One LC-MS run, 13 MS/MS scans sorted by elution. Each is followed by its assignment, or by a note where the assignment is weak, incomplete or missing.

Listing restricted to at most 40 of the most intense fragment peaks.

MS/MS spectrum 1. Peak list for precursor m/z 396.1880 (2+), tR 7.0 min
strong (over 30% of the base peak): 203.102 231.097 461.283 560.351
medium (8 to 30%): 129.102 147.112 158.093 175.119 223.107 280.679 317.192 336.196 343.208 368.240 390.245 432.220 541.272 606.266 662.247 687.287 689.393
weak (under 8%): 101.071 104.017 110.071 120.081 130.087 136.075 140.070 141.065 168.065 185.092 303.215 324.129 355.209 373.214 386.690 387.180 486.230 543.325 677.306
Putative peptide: SYADHAK
Reliability: fairly high, 90%
Explained intensity: 17%
Annotated peaks: 147.112 (y1), 355.209 (y3), 541.272 (y5), 129.102 (y1-18), 130.087 (y1-17), 223.107 (a2), 387.180 (precursor-18^2), 110.071 (H immonium), 136.075 (Y immonium)

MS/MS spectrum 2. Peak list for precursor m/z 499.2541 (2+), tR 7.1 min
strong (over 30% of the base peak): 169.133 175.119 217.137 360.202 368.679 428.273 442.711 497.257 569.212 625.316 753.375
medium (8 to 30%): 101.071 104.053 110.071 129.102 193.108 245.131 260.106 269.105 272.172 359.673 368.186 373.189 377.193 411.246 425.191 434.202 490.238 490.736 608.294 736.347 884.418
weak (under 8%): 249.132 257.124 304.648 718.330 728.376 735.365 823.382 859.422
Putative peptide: LMQQHGQR
Reliability: high, 99%
Explained intensity: 72%
Annotated peaks: 175.119 (y1), 360.202 (y3), 497.257 (y4), 249.132 (y4^2), 625.316 (y5), 753.375 (y6), 377.193 (y6^2), 884.418 (y7), 442.711 (y7^2), 245.131 (b2), 373.189 (b3), 823.382 (b7), 608.294 (y5-17), 304.648 (y5-17^2), 736.347 (y6-17), 368.679 (y6-17^2), 434.202 (y7-17^2), 217.137 (a2), 490.736 (precursor-17^2), 257.124 (int(QQ)), 260.106 (int(MQ)), 101.071 (Q immonium), 104.053 (M immonium), 110.071 (H immonium)

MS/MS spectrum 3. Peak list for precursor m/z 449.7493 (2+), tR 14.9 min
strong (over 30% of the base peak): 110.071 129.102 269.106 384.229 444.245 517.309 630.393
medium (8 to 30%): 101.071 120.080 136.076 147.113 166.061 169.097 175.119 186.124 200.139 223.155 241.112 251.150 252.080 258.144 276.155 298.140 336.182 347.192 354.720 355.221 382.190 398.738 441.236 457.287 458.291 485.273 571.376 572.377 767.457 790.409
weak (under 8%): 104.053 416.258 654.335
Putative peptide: MHITAGLR
Reliability: high, 99%
Explained intensity: 51%
Annotated peaks: 175.119 (y1), 416.258 (y4), 517.309 (y5), 630.393 (y6), 767.457 (y7), 384.229 (y7^2), 269.106 (b2), 382.190 (b3), 241.112 (a2), 441.236 (precursor-17^2), 223.155 (int(HI-28)), 251.150 (int(HI)), 104.053 (M immonium), 110.071 (H immonium)

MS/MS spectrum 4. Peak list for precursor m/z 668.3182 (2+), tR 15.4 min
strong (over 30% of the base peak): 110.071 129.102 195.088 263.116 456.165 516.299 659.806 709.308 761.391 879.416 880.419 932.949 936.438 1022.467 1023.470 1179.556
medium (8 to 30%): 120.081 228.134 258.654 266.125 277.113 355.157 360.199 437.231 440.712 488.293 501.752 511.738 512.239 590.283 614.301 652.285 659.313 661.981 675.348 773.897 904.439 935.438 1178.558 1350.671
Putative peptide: FGEEELDRQGR
Reliability: fairly high, 90%
Explained intensity: 17%
Annotated peaks: 360.199 (y3), 516.299 (y4), 437.231 (y7^2), 501.752 (y8^2), 614.301 (y5-17), 659.313 (precursor-18^2), 659.806 (precursor-17^2), 120.081 (F immonium)

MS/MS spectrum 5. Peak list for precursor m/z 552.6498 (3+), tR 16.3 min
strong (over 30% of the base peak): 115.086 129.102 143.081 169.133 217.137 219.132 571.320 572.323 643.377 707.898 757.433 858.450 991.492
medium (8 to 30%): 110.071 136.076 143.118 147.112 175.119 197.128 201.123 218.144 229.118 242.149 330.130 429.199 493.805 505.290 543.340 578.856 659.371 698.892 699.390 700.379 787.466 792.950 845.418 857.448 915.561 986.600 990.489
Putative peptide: AAVEEAVAKKAQLEAK
Reliability: high, 99%
Explained intensity: 56%
Annotated peaks: 147.112 (y1), 659.371 (y6), 787.466 (y7), 915.561 (y8), 986.600 (y9), 493.805 (y9^2), 543.340 (y10^2), 578.856 (y11^2), 643.377 (y12^2), 707.898 (y13^2), 757.433 (y14^2), 505.290 (y14^3), 792.950 (y15^2), 143.081 (b2), 242.149 (b3), 129.102 (y1-18), 201.123 (y2-17), 698.892 (y13-18^2), 699.390 (y13-17^2), 115.086 (a2), 229.118 (int(VE)), 330.130 (int(EEA)), 429.199 (int(AVEE))

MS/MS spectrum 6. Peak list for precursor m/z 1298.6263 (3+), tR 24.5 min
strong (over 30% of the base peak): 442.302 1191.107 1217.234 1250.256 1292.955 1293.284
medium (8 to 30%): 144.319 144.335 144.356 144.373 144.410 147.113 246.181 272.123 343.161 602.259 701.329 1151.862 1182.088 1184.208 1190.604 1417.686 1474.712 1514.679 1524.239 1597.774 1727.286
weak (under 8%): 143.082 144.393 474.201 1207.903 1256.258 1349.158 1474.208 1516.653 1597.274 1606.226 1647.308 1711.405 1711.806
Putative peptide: AAEAMQVFVNHNSDQGPNGHGYRREESVEIEPVVK
Reliability: fairly high, 90%
Explained intensity: 58%
Annotated peaks: 147.113 (y1), 246.181 (y2), 442.302 (y4), 1190.604 (y21^2), 1474.208 (y26^2), 1597.274 (y28^2), 143.082 (b2), 272.123 (b3), 343.161 (b4), 474.201 (b5), 602.259 (b6), 701.329 (b7), 1514.679 (b14), 1182.088 (y21-17^2), 1292.955 (precursor-17^3), 1191.107 (y21^2 isotope), 1293.284 (precursor-17^3 isotope), 1474.712 (y26^2 isotope), 1597.774 (y28^2 isotope)

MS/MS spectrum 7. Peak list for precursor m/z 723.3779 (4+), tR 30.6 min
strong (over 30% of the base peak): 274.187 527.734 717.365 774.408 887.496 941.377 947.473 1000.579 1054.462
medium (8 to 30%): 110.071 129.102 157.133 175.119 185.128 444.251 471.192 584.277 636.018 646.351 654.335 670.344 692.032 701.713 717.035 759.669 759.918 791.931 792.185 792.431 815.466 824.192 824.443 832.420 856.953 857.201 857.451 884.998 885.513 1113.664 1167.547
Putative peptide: LAEVISGGLRDGTNSLTLNFSDSPNGKK
Reliability: low, 60%
Annotated peaks: 832.420 (y8), 654.335 (y12^2), 185.128 (b2), 792.431 (b16^2), 129.102 (y1-18), 157.133 (a2)

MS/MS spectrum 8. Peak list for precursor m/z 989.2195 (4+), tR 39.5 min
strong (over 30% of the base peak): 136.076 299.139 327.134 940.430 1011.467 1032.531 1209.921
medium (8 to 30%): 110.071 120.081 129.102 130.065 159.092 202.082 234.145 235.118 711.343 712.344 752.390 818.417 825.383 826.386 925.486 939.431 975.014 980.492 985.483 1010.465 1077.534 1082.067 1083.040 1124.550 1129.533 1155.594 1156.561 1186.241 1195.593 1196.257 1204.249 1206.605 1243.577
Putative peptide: YYAGDNSERQEETTFVDVTLWNRQAEVAGNYLSK
Reliability: fairly high, 90%
Explained intensity: 59%
Annotated peaks: 234.145 (y2), 752.390 (y7), 980.492 (y9), 818.417 (y14^2), 925.486 (y16^2), 975.014 (y17^2), 1032.531 (y18^2), 1082.067 (y19^2), 1155.594 (y20^2), 1186.241 (y31^3), 1209.921 (y32^3), 327.134 (b2), 129.102 (y1-18), 299.139 (a2), 202.082 (int(NS)), 120.081 (F immonium), 136.076 (Y immonium), 159.092 (W immonium)

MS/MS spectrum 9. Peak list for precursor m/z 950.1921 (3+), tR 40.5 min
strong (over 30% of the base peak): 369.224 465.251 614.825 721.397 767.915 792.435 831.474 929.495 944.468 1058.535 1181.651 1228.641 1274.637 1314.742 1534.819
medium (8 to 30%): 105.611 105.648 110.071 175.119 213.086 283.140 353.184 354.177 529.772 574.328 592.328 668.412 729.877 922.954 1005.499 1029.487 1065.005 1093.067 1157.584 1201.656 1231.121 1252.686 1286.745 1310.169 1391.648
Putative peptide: LRDVFSIPSVSLPGQAPDTTVSVLPPR
Reliability: fairly high, 90%
Explained intensity: 42%
Annotated peaks: 175.119 (y1), 369.224 (y3), 668.412 (y6), 1181.651 (y11), 1252.686 (y12), 1534.819 (y15), 767.915 (y15^2), 831.474 (b7), 1201.656 (b11), 1314.742 (b12), 592.328 (b11-18^2), 1286.745 (a12), 283.140 (int(PGQ)), 354.177 (int(PGQA))
Further peaks fit a co-eluting peptide: ETASFEALRPSSDMVGLEHAFNLATR [z=3] - 574.328 (y5), 721.397 (y6), 792.435 (y7), 929.495 (y8), 1005.499 (b9), 1058.535 (y9), 1228.641 (y11), 1391.648 (b13)

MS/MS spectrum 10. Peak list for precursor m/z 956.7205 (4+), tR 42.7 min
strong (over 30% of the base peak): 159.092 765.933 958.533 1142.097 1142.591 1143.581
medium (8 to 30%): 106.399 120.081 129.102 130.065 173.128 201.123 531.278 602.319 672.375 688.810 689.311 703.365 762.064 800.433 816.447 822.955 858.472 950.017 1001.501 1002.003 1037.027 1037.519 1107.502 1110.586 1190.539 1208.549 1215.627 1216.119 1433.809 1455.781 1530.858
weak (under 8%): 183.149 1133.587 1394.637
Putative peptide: KMEVSTSTDGATWFPLAATENMPKEWVITAPEGTK
Reliability: fairly high, 90%
Explained intensity: 56%
Annotated peaks: 531.278 (y5), 602.319 (y6), 703.365 (y7), 816.447 (y8), 1455.781 (y13), 1001.501 (y18^2), 1037.027 (y19^2), 1142.097 (y21^2), 1215.627 (y22^2), 1107.502 (b11), 1208.549 (b12), 1394.637 (b13), 129.102 (y1-18), 1133.587 (y21-17^2), 1190.539 (b12-18), 688.810 (b13-18^2), 689.311 (b13-17^2), 120.081 (F immonium), 159.092 (W immonium), 1002.003 (y18^2 isotope), 1142.591 (y21^2 isotope), 1216.119 (y22^2 isotope)

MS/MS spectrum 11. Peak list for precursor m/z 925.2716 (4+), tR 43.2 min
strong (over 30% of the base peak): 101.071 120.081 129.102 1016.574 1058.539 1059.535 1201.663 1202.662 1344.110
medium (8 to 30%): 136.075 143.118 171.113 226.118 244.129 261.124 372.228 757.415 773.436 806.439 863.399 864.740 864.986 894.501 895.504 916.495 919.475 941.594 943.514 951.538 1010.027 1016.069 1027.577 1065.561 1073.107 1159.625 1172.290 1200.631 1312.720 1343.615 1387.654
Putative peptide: KDPPVVHPLDKFGTIAAMLIKNPAQPIFVTSPAGK
Reliability: fairly high, 90%
Explained intensity: 39%
Annotated peaks: 372.228 (y4), 806.439 (y8), 1016.574 (y10), 1312.720 (y13), 1027.577 (y20^2), 943.514 (y27^3), 244.129 (b2), 773.436 (b7), 1016.069 (b19^2), 129.102 (y1-18), 226.118 (b2-18), 757.415 (b14-18^2), 101.071 (Q immonium), 120.081 (F immonium)

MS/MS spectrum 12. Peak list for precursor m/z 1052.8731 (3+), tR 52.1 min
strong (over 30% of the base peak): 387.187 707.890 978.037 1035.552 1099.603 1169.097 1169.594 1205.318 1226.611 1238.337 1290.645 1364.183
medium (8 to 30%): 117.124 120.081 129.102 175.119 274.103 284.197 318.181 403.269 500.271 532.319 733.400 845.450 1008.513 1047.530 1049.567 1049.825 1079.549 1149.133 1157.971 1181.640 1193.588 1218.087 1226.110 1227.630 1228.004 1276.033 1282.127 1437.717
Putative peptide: IGLFFQNPEATKLFEEVNAYGEELRNK
Reliability: fairly high, 90%
Explained intensity: 27%
Annotated peaks: 845.450 (y7), 1008.513 (y8), 1079.549 (y9), 1193.588 (y10), 1169.097 (y20^2), 1226.110 (y21^2), 284.197 (b3), 129.102 (y1-18), 1047.530 (y18-17^2), 120.081 (F immonium), 1226.611 (y21^2 isotope)

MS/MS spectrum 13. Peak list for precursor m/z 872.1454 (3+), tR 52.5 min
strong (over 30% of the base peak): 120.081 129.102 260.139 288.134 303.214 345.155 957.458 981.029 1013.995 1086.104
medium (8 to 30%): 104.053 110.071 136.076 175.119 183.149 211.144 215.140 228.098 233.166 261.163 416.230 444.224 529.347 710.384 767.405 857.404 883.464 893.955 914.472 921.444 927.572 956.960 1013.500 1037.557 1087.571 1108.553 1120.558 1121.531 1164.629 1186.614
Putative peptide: TWGVPLPVFFDENGKAVLDAALVR
Reliability: fairly high, 90%
Explained intensity: 49%
Annotated peaks: 175.119 (y1), 529.347 (y5), 927.572 (y9), 981.029 (y18^2), 1037.557 (y19^2), 1086.104 (y20^2), 288.134 (b2), 345.155 (b3), 444.224 (b4), 260.139 (a2), 416.230 (a4), 183.149 (int(PL-28)), 211.144 (int(PL)), 120.081 (F immonium)

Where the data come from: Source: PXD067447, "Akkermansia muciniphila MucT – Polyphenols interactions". This one is from Akkermansia muciniphila ATCC BAA-835. The sample: strain: MucT (ATCC BAA-835); material: cells; medium: basal medium; treatment: vehicle control; time: 21 h. Protease used: trypsin. Spectra were recorded on Orbitrap Exploris 480 using HCD fragmentation.